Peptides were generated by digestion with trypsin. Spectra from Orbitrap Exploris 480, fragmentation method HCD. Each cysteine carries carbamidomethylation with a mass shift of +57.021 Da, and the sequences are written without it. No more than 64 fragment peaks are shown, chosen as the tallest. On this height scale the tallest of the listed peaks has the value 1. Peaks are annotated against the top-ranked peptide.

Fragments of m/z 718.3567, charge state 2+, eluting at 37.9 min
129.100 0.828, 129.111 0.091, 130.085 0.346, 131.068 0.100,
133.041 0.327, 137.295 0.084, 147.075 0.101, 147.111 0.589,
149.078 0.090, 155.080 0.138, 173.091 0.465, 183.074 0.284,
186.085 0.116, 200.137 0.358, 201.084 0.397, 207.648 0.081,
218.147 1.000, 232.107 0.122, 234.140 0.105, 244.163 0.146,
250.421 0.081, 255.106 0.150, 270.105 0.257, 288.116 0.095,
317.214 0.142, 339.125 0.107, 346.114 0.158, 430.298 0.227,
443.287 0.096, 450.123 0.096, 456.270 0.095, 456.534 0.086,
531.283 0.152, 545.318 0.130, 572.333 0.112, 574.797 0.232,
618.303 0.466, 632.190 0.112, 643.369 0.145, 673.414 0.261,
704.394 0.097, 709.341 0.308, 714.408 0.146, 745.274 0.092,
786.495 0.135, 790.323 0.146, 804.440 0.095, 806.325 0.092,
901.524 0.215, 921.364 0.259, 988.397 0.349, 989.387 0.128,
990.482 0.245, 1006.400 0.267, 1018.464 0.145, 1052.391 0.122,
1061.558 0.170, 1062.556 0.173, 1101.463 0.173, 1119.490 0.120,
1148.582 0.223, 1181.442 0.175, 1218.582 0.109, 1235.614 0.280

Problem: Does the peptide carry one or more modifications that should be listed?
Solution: No, none to report.

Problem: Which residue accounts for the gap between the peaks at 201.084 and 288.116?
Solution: The gap is 87.032, which matches serine (S), residue mass 87.032.

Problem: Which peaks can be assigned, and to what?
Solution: y1 +K = 147.111, y2 +A = 218.147, y3 +V = 317.214, y4 +L = 430.298, y5 +D = 545.318, y6 +K = 673.414, y7 +L = 786.495, y8 +D = 901.524, y9 +C = 1061.558, y9^2+ = 531.283, y10 +S = 1148.582, y10^2+ = 574.797, y11 +S = 1235.614, y11^2+ = 618.303, b2 +EA = 201.084, b3 +S = 288.116, b9 = 1006.400, b10 +L = 1119.490, y1-H2O = 129.100, y1-NH3 = 130.085, y2-H2O = 200.137, y11-NH3 = 1218.582, b2-H2O = 183.074, b3-H2O = 270.105, b6-H2O = 632.190, b7-H2O = 745.274, b9-H2O = 988.397, b9-NH3 = 989.387, b10-H2O = 1101.463, a2 = 173.091, parent-H2O^2+ = 709.341, internal SSCD = 450.123, C(cam) immonium = 133.041, y9 13C = 1062.556

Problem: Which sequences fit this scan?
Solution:
- EASSCDLKDLVAK	99%
Looks chimeric with: SSSERGGEMMECVAAEAKPK [z=3] - y2 = 244.163, y5 = 572.333, y6 = 643.369, y7 = 714.408, b8 = 790.323, b9 = 921.364, b11 = 1181.442